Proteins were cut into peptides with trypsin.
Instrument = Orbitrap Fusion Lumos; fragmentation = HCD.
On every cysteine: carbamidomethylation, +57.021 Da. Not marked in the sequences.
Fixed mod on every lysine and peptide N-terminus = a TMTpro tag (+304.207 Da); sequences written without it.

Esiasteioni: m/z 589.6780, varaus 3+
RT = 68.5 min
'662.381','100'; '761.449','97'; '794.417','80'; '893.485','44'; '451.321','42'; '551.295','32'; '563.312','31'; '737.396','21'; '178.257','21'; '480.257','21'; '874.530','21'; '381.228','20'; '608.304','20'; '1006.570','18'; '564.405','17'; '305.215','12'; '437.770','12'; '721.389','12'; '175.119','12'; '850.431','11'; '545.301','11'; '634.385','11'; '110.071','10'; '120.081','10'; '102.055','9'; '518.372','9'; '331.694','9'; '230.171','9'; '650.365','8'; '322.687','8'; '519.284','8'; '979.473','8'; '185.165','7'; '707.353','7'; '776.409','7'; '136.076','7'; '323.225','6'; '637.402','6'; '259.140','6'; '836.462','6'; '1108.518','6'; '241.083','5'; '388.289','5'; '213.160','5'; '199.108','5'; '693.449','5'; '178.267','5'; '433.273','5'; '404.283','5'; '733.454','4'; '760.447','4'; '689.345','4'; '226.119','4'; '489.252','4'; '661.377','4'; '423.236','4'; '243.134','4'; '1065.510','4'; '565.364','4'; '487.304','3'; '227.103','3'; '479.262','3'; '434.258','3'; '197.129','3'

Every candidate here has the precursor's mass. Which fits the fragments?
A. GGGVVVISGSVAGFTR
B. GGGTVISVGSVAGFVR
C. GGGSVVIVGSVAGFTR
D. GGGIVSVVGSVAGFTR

GGGSVVIVGSVAGFTR, listed as C. b and y ions matched in the spectrum: 7 for A, 1 for B, 13 for C and 9 for D.

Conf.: 99%
Fragment assignments:
m/z 175.119: y1
m/z 423.236: y3
m/z 480.257: y4
m/z 551.295: y5
m/z 650.365: y6
m/z 737.396: y7
m/z 794.417: y8
m/z 893.485: y9
m/z 1006.570: y10
m/z 563.312: b4
m/z 662.381: b5
m/z 761.449: b6
m/z 874.530: b7
m/z 259.140: y2-NH3
m/z 776.409: y8-H2O
m/z 545.301: b4-H2O
m/z 634.385: a5
m/z 733.454: a6
m/z 185.165: int(VI-CO)
m/z 213.160: int(VI)
m/z 120.081: imm F
m/z 305.215: tag ion